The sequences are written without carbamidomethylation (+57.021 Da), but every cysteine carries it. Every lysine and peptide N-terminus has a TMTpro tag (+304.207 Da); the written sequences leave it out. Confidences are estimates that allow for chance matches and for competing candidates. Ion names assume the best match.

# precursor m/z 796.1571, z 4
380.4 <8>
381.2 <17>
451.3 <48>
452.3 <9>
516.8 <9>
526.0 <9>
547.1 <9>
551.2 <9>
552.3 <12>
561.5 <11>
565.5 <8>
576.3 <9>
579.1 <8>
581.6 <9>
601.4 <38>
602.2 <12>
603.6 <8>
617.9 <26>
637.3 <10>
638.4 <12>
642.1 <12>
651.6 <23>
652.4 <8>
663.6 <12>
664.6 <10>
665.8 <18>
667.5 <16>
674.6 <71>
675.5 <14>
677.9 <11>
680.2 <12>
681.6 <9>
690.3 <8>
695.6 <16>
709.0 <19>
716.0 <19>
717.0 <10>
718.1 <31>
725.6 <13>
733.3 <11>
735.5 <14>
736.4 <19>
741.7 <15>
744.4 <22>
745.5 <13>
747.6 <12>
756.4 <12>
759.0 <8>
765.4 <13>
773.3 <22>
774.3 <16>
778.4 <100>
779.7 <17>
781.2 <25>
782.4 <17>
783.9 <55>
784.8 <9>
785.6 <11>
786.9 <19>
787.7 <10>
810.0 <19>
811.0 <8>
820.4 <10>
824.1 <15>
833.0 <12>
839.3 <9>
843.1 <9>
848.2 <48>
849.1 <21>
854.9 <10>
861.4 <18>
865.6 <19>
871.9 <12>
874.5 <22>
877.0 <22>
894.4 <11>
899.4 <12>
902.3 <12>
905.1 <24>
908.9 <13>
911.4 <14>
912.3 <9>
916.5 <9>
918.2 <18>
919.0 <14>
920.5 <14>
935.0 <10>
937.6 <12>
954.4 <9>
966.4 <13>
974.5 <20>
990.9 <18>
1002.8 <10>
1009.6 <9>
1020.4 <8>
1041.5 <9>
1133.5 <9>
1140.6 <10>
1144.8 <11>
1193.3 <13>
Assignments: 451.3 -> y1 +K, 552.3 -> y2 +T, 667.5 -> y3 +D, 810.0 -> y12++, 874.5 -> y13++ +E, 974.5 -> y15++ +LS, 638.4 -> b3 +YGL, 735.5 -> b4 +P, 937.6 -> b6 +DS, 674.6 -> b10++, 718.1 -> b11++ +S, 782.4 -> b12++ +E, 848.2 -> b13++ +M, 452.3 -> y1 iso1
First choice: YGLPDSLAILSEMGEVTDGMMDTK
Match probability: 99%
Molecular formula: C125[13C]14H227N27[15N]4O46S3; Theoretical neutral mass: 3180.5890 Da; Precursor mass error: +3.2 ppm; Intensity explained: 22%; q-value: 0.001; Source protein: PAT complex subunit CCDC47 (CCDC47, Q96A33); Residues: 293-316; Precursor neutral mass: 3180.599 Da; Order not fixed by the main ion series: Y1-L3, D5-S6, L7-I9, G14-M21

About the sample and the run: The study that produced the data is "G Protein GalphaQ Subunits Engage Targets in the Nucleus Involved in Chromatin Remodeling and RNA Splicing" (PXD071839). The sample under study is from Homo sapiens. Biotin labeling (500 µM, 1 h), streptavidin pulldown, on-bead trypsin digestion, TMT10plex labeling, high-pH reversed-phase fractionation into 8 fractions; nano-LC C18 on Orbitrap Fusion with multinotch SPS-MS3; Proteome Discoverer 2.4. Sample details: strain: HEK293A; material: cells; extract: streptavidin pulldown of biotinylated proteins; multiplexed conditions: Galphaq(Q209L)-TurboID, Galphaq(wild type)-TurboID, TurboID-CaaX control. The enzyme used for digestion was trypsin. Precursors were fragmented using CID; instrument: Orbitrap Fusion. Fragment m/z values are accurate only to about 0.5.